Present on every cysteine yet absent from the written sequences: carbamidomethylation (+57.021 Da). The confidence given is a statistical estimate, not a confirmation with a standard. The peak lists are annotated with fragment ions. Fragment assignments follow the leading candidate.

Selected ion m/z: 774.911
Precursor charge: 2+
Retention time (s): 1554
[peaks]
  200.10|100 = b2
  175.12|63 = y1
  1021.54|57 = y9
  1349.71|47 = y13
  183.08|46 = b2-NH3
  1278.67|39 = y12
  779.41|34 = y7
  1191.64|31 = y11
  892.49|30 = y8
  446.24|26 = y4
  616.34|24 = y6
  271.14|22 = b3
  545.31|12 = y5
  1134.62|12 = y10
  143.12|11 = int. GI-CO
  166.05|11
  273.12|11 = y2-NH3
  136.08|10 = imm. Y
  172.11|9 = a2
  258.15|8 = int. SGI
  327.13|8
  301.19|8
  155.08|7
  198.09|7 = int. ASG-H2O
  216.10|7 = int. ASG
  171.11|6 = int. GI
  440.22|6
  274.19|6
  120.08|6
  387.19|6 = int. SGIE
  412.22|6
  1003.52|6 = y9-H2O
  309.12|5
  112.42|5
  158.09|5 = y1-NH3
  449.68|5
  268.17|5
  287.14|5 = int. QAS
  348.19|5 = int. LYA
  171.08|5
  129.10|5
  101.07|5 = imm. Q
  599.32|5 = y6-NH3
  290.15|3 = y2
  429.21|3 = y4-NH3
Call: AQASGIELYAVGVDR
Assignment confidence: 0.99
Chemical formula: C67H109N19O23; Monoisotopic mass: 1547.7944 Da; Explained intensity: 88%; Backbone bonds with an ion: 12 of 14; Neutral mass: 1547.807 Da

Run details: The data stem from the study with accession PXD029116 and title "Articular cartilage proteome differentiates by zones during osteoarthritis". This one is from Homo sapiens. Protease used: trypsin. Analysis was carried out on Q Exactive.